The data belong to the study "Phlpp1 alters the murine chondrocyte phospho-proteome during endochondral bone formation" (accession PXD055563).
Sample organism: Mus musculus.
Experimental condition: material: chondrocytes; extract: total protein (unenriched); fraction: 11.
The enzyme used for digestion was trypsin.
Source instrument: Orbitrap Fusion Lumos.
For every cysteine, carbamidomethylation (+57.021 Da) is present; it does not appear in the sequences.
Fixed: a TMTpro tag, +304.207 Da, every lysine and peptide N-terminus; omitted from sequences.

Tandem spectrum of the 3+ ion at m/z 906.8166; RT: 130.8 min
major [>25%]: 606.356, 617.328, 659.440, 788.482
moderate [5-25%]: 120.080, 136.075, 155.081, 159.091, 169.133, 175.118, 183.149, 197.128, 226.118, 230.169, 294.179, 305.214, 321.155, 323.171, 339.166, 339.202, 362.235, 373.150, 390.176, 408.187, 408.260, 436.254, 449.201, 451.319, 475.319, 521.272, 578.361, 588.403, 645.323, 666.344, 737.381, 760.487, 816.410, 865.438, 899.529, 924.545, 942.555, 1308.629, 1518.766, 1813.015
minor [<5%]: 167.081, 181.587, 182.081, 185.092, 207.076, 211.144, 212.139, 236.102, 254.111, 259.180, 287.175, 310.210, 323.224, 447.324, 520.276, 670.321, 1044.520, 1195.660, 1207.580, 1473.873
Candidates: {"GLLAEPGPSSLMPVLGYDPPQLY": 0.90}
Modified residues: only the fixed ones | Chemical formula: C120[13C]7H197N25[15N]2O36S | Calculated mass: 2717.4311 Da | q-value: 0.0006 | Protein match: Nucleolar protein 6 (Nol6, Q8R5K4) | Organism: Mus musculus | Neutral mass: 2717.428 Da | Termini: one end was not made by the enzyme
Matched peaks: 182.081 = y1, 520.276 = y4, 617.328 = y5, 362.235 = b1, 475.319 = b2, 588.403 = b3, 659.440 = b4, 788.482 = b5, 942.555 = b7, 924.545 = b7-H2O, 1195.660 = b10-H2O, 447.324 = a2, 760.487 = a5, 155.081 = int. PG, 167.081 = int. PS-H2O, 169.133 = int. PV-CO, 185.092 = int. PS, 197.128 = int. PV, 226.118 = int. PQ, 310.210 = int. PVL, 323.171 = int. PPQ, 339.166 = int. PGPS, 339.202 = int. PQL, 436.254 = int. PPQL, 449.201 = int. LGYD, 645.323 = int. PVLGYD, 136.075 = imm. Y, 305.214 = cleaved tag